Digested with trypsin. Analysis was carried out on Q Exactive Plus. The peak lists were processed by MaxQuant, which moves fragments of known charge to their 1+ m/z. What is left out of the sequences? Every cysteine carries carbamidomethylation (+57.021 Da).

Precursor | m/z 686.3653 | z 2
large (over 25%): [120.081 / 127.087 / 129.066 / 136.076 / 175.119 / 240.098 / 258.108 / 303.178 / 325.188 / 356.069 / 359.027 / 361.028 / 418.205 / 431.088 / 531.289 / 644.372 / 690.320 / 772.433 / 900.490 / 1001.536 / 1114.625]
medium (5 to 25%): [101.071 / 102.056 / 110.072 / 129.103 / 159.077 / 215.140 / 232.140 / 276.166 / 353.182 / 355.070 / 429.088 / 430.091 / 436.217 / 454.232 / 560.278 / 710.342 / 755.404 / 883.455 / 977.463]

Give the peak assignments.
y1+	175.119
y2+	232.140
y3+	303.178
y4+	418.205
y5+	531.289
y6+	644.372
y7+	772.433
y8+	900.490
y9+	1001.536
y10+	1114.625
b2+	258.108
y7-NH3+	755.404
y8-NH3+	883.455
b2-H2O+	240.098
b3-H2O+	353.182
b4-H2O+	454.232
b6-H2O+	710.342
a1+	102.056
AG internal	129.066
LT internal	215.140
imm(Q)	101.071

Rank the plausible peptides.
EQLTQQIIDAGR [0.99]

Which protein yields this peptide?
Methylthioribulose-1-phosphate dehydratase (mtnB, Q9I342), residues 6 to 17.

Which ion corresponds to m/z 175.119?
m/z 175.119 is due to y1+, that is, the last residue (R), charge 1+.

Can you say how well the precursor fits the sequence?
Theoretical m/z = 686.3650, thus error = +0.5 ppm.